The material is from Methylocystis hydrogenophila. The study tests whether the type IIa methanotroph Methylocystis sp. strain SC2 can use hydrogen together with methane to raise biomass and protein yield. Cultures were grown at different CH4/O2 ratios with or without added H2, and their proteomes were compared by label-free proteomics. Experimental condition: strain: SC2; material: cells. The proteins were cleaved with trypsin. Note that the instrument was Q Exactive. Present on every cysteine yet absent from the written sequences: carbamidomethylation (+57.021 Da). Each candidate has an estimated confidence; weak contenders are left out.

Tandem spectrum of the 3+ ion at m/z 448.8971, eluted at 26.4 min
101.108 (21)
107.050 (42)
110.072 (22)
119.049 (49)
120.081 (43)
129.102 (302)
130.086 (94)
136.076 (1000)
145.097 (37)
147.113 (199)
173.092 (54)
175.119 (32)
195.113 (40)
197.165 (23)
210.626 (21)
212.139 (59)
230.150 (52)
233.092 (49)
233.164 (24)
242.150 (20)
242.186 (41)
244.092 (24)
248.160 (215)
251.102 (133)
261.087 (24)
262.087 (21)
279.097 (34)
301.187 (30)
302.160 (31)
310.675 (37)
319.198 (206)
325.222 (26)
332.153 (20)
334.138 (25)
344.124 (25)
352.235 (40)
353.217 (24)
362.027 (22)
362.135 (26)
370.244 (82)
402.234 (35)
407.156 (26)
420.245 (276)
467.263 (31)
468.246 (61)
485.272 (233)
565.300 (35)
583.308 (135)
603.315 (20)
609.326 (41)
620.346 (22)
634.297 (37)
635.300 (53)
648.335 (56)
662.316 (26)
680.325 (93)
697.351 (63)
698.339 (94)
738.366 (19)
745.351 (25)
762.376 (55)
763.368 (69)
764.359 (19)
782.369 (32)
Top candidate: KIQDYNYTATK
Confidence: high, 99%
Precursor error: -2.0 ppm
Share of listed intensity explained: 78%
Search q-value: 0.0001
Precursor neutral mass: 1343.669 Da
Matched peaks: 147.113 = y1; 248.160 = y2; 319.198 = y3; 420.245 = y4; 210.626 = y4^2; 583.308 = y5; 697.351 = y6; 242.186 = b2; 370.244 = b3; 485.272 = b4; 648.335 = b5; 762.376 = b6; 129.102 = y1-H2O; 130.086 = y1-NH3; 230.150 = y2-H2O; 301.187 = y3-H2O; 402.234 = y4-H2O; 565.300 = y5-H2O; 680.325 = y6-NH3; 352.235 = b3-H2O; 353.217 = b3-NH3; 467.263 = b4-H2O; 468.246 = b4-NH3; 745.351 = b6-NH3; 101.108 = a1; 145.097 = int(TA-CO); 173.092 = int(TA); 242.150 = int(IQ); 244.092 = int(QD); 251.102 = int(DY-CO); 279.097 = int(DY); 407.156 = int(QDY); 136.076 = Y immonium